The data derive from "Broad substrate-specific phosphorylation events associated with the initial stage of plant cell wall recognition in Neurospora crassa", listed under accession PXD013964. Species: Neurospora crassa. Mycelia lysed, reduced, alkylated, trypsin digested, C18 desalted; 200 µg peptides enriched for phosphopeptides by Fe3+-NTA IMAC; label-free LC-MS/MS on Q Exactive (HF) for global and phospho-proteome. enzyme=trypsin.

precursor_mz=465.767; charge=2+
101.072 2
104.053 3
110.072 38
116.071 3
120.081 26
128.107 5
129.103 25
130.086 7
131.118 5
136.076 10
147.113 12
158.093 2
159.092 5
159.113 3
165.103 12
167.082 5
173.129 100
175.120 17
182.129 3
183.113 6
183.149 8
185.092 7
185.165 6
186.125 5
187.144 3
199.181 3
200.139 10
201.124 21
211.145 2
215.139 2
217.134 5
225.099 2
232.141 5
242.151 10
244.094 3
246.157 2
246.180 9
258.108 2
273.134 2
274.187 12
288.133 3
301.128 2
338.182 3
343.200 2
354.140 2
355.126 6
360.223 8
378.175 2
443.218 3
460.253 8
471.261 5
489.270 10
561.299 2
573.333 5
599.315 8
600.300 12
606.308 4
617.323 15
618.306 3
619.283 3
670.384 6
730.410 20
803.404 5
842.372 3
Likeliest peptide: SLLQENVK, 0.99
Share of listed intensity explained: 51%; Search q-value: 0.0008; Protein match: nitric oxide dioxygenase (NCU10051, Q7S074); Organism: Neurospora crassa; Observed mass: 929.519 Da; Stretches of unproven order: S1-L2
Interpreted peaks:
101.072 2 immonium Q
104.053 3 ?
110.072 38 ?
116.071 3 ?
120.081 26 ?
128.107 5 ?
129.103 25 y1-H2O
130.086 7 y1-NH3
131.118 5 ?
136.076 10 ?
147.113 12 y1
158.093 2 ?
159.092 5 ?
159.113 3 ?
165.103 12 ?
167.082 5 ?
173.129 100 a2
175.120 17 ?
182.129 3 ?
183.113 6 b2-H2O
183.149 8 ?
185.092 7 ?
185.165 6 ?
186.125 5 ?
187.144 3 ?
199.181 3 ?
200.139 10 ?
201.124 21 b2
211.145 2 ?
215.139 2 ?
217.134 5 ?
225.099 2 ?
232.141 5 ?
242.151 10 internal LQ
244.094 3 internal EN
246.157 2 ?
246.180 9 y2
258.108 2 internal QE
273.134 2 ?
274.187 12 ?
288.133 3 ?
301.128 2 ?
338.182 3 ?
343.200 2 y3-NH3
354.140 2 ?
355.126 6 ?
360.223 8 y3
378.175 2 ?
443.218 3 ?
460.253 8 ?
471.261 5 y4-H2O
489.270 10 y4
561.299 2 ?
573.333 5 ?
599.315 8 y5-H2O
600.300 12 y5-NH3
606.308 4 ?
617.323 15 y5
618.306 3 ?
619.283 3 ?
670.384 6 ?
730.410 20 y6
803.404 5 ?
842.372 3 ?